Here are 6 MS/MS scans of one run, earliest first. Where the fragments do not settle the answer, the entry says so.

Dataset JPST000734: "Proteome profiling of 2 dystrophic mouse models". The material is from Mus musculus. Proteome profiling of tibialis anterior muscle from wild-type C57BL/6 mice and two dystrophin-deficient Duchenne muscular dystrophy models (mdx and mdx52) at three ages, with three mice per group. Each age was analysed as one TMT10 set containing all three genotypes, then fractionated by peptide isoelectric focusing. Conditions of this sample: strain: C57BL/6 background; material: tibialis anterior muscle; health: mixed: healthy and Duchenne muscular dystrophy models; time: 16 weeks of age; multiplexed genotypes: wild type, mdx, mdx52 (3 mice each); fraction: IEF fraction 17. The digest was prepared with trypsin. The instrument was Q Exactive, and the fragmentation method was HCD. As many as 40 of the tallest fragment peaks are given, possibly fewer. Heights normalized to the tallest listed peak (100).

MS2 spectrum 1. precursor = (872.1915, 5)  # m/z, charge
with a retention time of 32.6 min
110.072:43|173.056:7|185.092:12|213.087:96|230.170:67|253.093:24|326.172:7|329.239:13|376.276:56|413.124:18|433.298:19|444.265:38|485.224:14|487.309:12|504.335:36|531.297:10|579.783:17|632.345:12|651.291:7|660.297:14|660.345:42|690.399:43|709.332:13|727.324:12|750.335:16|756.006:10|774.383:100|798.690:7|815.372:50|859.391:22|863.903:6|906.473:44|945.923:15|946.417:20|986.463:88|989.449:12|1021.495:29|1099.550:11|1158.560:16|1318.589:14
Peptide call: [+229.1629]-VDSENPDILTHC[+57.0215]DHDSNSQASSSPDVC[+57.0215]HDSEGEQK[+229.1629] picked at isotope +2, 98%
Neutral mass: 4355.921 Da (M+2 peak)
Marked peaks:
immonium H: 110.07
internal-SP: 185.09
internal-PD: 213.09
intact tag: 230.17
internal-DH: 253.09
internal-PDI: 326.17
b(1)+: 329.24
y(1)+: 376.28
internal-HC[+57.0215]D: 413.12
b(2)+: 444.27
y(2)-NH3+: 487.31
y(2)+: 504.34
b(3)+: 531.30
y(8)++: 579.78
a(4)+: 632.35
y(9)-NH3++: 651.29
b(4)+: 660.35
y(4)+: 690.40
y(10)++: 709.33
b(18)+++: 756.01
b(5)+: 774.38
b(19)+++: 798.69
y(12)++: 815.37
y(6)+: 906.47
y(15)++: 945.92
y(15)++ iso1: 946.42
b(7)+: 986.46
b(15)++: 989.45
y(7)+: 1021.50
b(8)+: 1099.55
y(8)+: 1158.56
y(9)+: 1318.59

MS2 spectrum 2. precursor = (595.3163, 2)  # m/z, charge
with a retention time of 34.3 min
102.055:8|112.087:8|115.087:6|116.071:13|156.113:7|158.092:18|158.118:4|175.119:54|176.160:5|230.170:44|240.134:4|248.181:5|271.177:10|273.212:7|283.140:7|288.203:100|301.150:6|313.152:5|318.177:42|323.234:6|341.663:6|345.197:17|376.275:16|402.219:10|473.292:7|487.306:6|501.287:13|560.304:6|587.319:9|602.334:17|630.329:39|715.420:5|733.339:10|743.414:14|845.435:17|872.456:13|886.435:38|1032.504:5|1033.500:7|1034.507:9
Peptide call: [+229.1629]-DGVEIEE[+14.0157]R, 90%
Neutral mass: 1188.618 Da
Marked peaks:
immonium E: 102.06
immonium R-NH3: 112.09
y(1)-NH3+: 158.09
y(1)+: 175.12
intact tag: 230.17
y(2)-NH3+: 301.15
y(2)+: 318.18
b(1)+: 345.20
b(2)+: 402.22
a(3)+: 473.29
b(3)+: 501.29
y(4)+: 560.30
a(4)+: 602.33
b(4)+: 630.33
a(5)+: 715.42
b(5)+: 743.41
y(7)+: 845.44
b(6)+: 872.46

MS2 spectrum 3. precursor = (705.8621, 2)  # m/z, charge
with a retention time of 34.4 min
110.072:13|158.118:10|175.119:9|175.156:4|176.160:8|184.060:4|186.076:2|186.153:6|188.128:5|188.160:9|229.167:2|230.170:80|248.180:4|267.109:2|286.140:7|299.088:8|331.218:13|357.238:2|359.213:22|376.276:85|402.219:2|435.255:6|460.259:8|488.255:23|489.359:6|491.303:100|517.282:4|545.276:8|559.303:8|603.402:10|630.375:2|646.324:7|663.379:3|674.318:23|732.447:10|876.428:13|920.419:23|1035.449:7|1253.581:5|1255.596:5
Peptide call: unassigned
Neutral mass: 1409.710 Da

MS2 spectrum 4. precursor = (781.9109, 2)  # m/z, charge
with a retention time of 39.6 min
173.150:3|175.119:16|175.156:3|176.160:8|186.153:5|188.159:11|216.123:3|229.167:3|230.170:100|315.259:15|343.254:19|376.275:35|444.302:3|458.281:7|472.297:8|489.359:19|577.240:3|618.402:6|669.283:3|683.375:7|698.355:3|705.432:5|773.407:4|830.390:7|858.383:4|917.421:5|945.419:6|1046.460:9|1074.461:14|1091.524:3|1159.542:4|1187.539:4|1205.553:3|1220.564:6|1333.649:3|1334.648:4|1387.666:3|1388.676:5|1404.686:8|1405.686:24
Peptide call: [+229.1629]-LED[-18.0106]EC[+57.0215]SELK[+229.1629], 80%; or [+229.1629]-LEDE[-18.0106]C[+57.0215]SELK[+229.1629], 10%
Neutral mass: 1561.807 Da
Marked peaks for the leading candidate:
intact tag: 230.17
a(1)+: 315.26
b(1)+: 343.25
y(1)+: 376.28
a(2)+: 444.30
b(2)+: 472.30
y(2)+: 489.36
y(3)+: 618.40
b(4)+: 698.36
y(4)+: 705.43
a(5)+: 830.39
b(5)+: 858.38
a(6)+: 917.42
b(6)+: 945.42
a(7)+: 1046.46
b(7)+: 1074.46
y(7)+: 1091.52
a(8)+: 1159.54
b(8)+: 1187.54
y(8)+: 1220.56

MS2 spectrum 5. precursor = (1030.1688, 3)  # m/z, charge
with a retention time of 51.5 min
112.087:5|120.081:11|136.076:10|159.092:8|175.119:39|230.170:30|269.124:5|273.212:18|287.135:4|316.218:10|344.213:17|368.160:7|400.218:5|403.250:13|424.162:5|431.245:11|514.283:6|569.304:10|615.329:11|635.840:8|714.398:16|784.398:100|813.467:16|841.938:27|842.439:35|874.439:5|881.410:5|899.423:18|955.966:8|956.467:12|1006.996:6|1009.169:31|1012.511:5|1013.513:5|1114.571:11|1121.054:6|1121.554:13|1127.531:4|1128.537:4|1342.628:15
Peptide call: [+229.1629]-NSM[+15.9949]TVVWDRPTVDGGSEIN[+0.9840]GYFLER, 70%; or [+229.1629]-NSMTVVW[+15.9949]DRPTVDGGSEIN[+0.9840]GYFLER, 15%
Neutral mass: 3087.485 Da
Marked peaks for the leading candidate:
immonium R-NH3: 112.09
immonium F: 120.08
immonium Y: 136.08
immonium W: 159.09
y(1)+: 175.12
intact tag: 230.17
y(2)-NH3+: 287.14
a(1)+: 316.22
b(1)+: 344.21
internal-GYF: 368.16
y(3)-NH3+: 400.22
a(2)+: 403.25
b(2)+: 431.25
b(3)-CH4SO+: 514.28
b(4)-CH4SO+: 615.33
b(5)-CH4SO+: 714.40
y(6)+: 784.40
b(6)-CH4SO+: 813.47
y(7)-H2O+: 881.41
y(7)+: 899.42
y(17)++: 955.97
y(17)++ iso1: 956.47
y(8)+: 1012.51
y(8)+ iso1: 1013.51
b(8)-CH4SO+: 1114.57
y(12)+: 1342.63

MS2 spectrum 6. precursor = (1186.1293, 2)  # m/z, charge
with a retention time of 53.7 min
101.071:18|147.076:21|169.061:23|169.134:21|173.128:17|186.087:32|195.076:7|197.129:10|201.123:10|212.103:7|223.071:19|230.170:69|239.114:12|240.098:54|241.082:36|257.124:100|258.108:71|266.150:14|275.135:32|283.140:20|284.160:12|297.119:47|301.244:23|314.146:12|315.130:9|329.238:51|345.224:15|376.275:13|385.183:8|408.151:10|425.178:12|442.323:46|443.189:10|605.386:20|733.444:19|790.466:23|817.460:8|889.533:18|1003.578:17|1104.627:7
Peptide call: [+229.1629]-VIYQGVNTPGQPVSLEGQQQ, 99%
Neutral mass: 2370.244 Da
Peptide ends: one end was not made by the enzyme
Marked peaks:
immonium Q: 101.07
y(1)+: 147.08
intact tag: 230.17
y(2)-H2O+: 257.12
y(2)-NH3+: 258.11
internal-PVS-H2O: 266.15
y(2)+: 275.14
internal-PGQ: 283.14
internal-PVS: 284.16
internal-EGQ-H2O: 297.12
a(1)+: 301.24
internal-GQQ: 314.15
internal-EGQ: 315.13
b(1)+: 329.24
y(3)-H2O+: 385.18
b(2)+: 442.32
y(4)-NH3+: 443.19
b(3)+: 605.39
b(4)+: 733.44
b(5)+: 790.47
b(6)+: 889.53
b(7)+: 1003.58
b(8)+: 1104.63